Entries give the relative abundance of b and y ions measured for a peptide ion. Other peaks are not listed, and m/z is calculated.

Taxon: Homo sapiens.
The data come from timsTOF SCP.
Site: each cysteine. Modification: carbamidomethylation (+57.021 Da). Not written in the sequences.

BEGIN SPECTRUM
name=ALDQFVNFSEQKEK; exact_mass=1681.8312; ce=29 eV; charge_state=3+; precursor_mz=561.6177
276.155   55 "y2"; 300.155   77 "b3"; 331.179   40 "y5++"; 404.250   66 "y3"; 428.214   22 "b4"; 448.230   91 "y7++"; 505.251   77 "y8++"; 532.309   41 "y4"; 628.320   57 "y10++"; 661.352   77 "y5";
692.349   54 "y11++"; 748.384   100 "y6"; 749.862   85 "y12++"; 895.452   11 "y7"; 1009.495   86 "y8"; 1108.563   28 "y9"; 1255.632   60 "y10"
END SPECTRUM

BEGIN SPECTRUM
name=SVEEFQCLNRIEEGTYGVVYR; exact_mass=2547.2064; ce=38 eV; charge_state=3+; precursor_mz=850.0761
316.150   80 "b3"; 338.182   19 "y2"; 429.229   27 "y7++"; 437.251   26 "y3"; 445.193   75 "b4"; 536.319   29 "y4"; 586.783   25 "y10++"; 592.261   73 "b5"; 593.341   47 "y5"; 632.293   100 "b10++";
643.325   29 "y11++"; 688.835   12 "b11++"; 720.320   32 "b6"; 721.375   20 "y12++"; 753.356   56 "b12++"; 756.404   41 "y6"; 778.397   51 "y13++"; 817.878   29 "b13++"; 834.939   67 "y14++"; 846.388   36 "b14++";
857.452   37 "y7"; 880.351   34 "b7"; 896.912   29 "b15++"; 914.473   51 "y8"; 914.954   85 "y15++"; 978.983   27 "y16++"; 993.435   22 "b8"; 1006.955   12 "b17++"; 1043.516   35 "y9"; 1052.518   56 "y17++";
1117.039   32 "y18++"; 1172.558   25 "y10"; 1181.560   26 "y19++"; 1263.579   24 "b10"; 1285.642   19 "y11"
END SPECTRUM

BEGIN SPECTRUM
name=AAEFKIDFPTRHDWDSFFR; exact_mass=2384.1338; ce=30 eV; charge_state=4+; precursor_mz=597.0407
272.124   53 "b3"; 322.187   31 "y2"; 419.193   41 "b4"; 469.256   56 "y3"; 486.714   76 "y7++"; 547.287   89 "b5"; 555.244   100 "y8++"; 556.288   90 "y4"; 633.294   15 "y9++"; 660.372   57 "b6";
671.315   60 "y5"; 683.818   94 "y10++"; 707.367   53 "b12++"; 732.344   76 "y11++"; 775.398   49 "b7"; 805.879   77 "y12++"; 857.394   53 "y6"; 863.392   32 "y13++"; 919.934   40 "y14++"
END SPECTRUM

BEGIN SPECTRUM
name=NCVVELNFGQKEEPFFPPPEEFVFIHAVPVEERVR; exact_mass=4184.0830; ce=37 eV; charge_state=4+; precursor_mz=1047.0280
275.081   85 "b2"; 374.149   47 "b3"; 473.218   63 "b4"; 559.331   44 "y4"; 596.333   60 "y10++"; 602.260   50 "b5"; 645.319   59 "b11++"; 688.374   21 "y5"; 709.840   46 "b12++"; 715.344   34 "b6";
774.362   100 "b13++"; 822.888   46 "b14++"; 829.387   45 "b7"; 884.495   18 "y7"; 896.422   54 "b15++"; 969.956   43 "b16++"; 1018.483   37 "b17++"; 1033.477   7 "b9"; 1075.573   56 "y18++"; 1124.100   34 "y19++";
1197.634   34 "y20++"; 1289.631   34 "b11"; 1547.716   24 "b13"
END SPECTRUM

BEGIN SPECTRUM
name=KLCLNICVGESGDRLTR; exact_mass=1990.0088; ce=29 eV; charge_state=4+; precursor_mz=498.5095
273.180   43 "y4++"; 276.167   16 "y2"; 359.204   24 "y6++"; 389.251   34 "y3"; 402.217   27 "b3"; 402.720   100 "y7++"; 467.241   25 "y8++"; 495.752   62 "y9++"; 515.301   19 "b4"; 545.286   41 "y10++";
545.352   19 "y4"; 625.301   30 "y11++"; 629.344   40 "b5"; 681.843   44 "y12++"; 742.428   5 "b6"; 858.432   23 "b15++"; 902.459   10 "b7"
END SPECTRUM

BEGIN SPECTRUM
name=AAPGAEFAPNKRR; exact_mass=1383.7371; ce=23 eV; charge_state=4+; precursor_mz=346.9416
287.183   18 "y4++"; 335.709   100 "y5++"; 371.228   94 "y6++"; 444.762   41 "y7++"; 544.802   66 "y9++"; 573.312   45 "y10++"; 670.411   81 "y5"; 741.448   26 "y6"; 888.516   18 "y7"
END SPECTRUM

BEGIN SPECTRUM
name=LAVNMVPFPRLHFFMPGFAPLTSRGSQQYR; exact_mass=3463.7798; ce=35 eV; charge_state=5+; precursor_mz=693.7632
284.197   54 "b3"; 338.182   50 "y2"; 398.240   75 "b4"; 447.731   57 "y7++"; 491.247   31 "y8++"; 529.280   58 "b5"; 541.771   71 "y9++"; 563.315   87 "b10++"; 594.299   73 "y4"; 598.313   47 "y10++";
628.349   100 "b6"; 646.839   72 "y11++"; 681.331   28 "y5"; 682.357   62 "y12++"; 688.387   38 "b12++"; 738.353   39 "y6"; 755.892   40 "y13++"; 784.402   65 "y14++"; 832.929   75 "y15++"; 835.455   54 "b14++";
872.470   31 "b8"; 894.454   33 "y7"; 1125.624   31 "b10"; 1170.589   11 "y20++"
END SPECTRUM